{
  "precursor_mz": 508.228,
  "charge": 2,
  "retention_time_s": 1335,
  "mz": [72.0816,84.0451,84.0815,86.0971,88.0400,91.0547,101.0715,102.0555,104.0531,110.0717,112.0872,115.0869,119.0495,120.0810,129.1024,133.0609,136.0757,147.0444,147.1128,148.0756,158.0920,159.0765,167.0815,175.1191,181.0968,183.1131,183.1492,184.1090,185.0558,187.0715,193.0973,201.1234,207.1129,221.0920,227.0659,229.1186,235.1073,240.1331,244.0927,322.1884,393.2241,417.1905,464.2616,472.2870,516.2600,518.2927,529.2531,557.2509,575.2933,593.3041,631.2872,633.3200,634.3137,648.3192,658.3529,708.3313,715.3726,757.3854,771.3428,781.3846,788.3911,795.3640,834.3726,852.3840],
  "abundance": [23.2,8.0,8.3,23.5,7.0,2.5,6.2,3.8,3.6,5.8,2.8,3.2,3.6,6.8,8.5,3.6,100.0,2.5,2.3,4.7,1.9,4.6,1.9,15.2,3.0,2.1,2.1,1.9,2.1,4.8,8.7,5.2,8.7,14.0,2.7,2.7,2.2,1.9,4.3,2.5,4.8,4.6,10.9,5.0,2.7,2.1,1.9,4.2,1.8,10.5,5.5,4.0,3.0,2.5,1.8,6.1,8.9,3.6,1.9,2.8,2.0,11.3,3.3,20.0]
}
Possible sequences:
* YGSDEAAFR - very strong
PTMs: none; Theoretical neutral mass: 1014.4407 Da; Intensity explained: 53%; Bonds covered: 8 of 8; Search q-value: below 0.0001; From protein: nicotinate phosphoribosyltransferase (MXAN_5575, Q1D0V9); Taxon: Myxococcus xanthus; Neutral mass: 1014.441 Da; Order taken from the database: none
Ions assigned:
84.05 immonium E-H2O
88.04 immonium D
102.06 immonium E
112.09 immonium R-NH3
120.08 immonium F
136.08 immonium Y
158.09 y1-NH3
175.12 y1
193.10 a2
221.09 b2
322.19 y2
393.22 y3
464.26 y4
575.29 y5-H2O
593.30 y5
708.33 y6
795.36 y7
834.37 y8-H2O
852.38 y8

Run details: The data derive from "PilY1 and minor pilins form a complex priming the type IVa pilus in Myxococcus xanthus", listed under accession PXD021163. The specimen is from Myxococcus xanthus DK 1622. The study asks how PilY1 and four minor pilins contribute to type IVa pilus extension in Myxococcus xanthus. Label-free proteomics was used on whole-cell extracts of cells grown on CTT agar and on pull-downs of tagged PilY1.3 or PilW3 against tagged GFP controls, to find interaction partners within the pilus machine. Recorded for this sample: strain: DK1622 derivative. Protein cleavage by trypsin. The mass spectrometer was Q Exactive.